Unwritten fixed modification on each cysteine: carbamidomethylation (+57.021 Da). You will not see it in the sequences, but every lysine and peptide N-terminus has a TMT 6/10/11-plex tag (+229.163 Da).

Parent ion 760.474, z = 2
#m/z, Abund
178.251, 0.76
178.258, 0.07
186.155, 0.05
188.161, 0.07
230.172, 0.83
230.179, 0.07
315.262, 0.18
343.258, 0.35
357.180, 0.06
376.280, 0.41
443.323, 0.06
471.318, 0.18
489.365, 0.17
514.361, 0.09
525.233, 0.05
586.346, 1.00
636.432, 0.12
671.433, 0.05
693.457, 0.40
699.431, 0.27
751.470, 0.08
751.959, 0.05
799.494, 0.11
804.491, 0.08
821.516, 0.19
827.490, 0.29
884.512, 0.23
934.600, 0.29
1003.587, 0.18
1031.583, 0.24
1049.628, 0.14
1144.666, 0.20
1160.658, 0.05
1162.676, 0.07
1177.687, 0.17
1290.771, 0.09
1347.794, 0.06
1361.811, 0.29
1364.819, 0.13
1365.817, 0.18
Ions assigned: cleaved tag (230.172), a1 (315.262), b1 (343.258), int. QDI (357.180), y1 (376.280), a2 (443.323), b2 (471.318), y2 (489.365), b3 (586.346), y3 (636.432), a4 (671.433), y4 (693.457), b4 (699.431), parent-H2O++ (751.470), parent-NH3++ (751.959), a5 (799.494), y5-NH3 (804.491), y5 (821.516), b5 (827.490), b6 (884.512), y6 (934.600), a7 (1003.587), b7 (1031.583), y7 (1049.628), b8 (1144.666), y8-NH3 (1160.658), y8 (1177.687)
Interpretation: LQDIQGFLK
Estimated probability: 0.99
Elemental formula: C65[13C]8H120N14[15N]2O18 | Protein: Putative rRNA methylase (Dhaf_3485, B8FQ42) | Location: 5-13 | Observed mass: 1518.933 Da | Order not shown by the fragments: none

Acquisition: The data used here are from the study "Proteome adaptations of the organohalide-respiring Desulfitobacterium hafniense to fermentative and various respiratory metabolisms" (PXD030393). The specimen is from Desulfitobacterium hafniense DCB-2. The sample: strain: DCB-2; material: cells; extract: OFF-Gel peptide fraction; fraction: 06. For digestion, trypsin was used. The peptide ions were fragmented by HCD; the mass spectrometer was Orbitrap Fusion Lumos.